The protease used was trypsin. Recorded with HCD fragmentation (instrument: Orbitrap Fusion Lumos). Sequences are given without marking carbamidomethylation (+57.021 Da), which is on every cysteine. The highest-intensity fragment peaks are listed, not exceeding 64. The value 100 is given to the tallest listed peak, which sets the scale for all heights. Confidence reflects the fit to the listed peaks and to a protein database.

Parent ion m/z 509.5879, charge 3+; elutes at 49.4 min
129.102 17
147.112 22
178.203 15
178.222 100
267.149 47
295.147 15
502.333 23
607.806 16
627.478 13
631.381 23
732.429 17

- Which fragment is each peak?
  129.102 → y1-H2O
147.112 → y1
267.149 → a2
295.147 → b2
502.333 → y3
607.806 → y9-H2O^2
631.381 → y4
732.429 → y5

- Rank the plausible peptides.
  FFQEENTEK(gg)LK [0.99]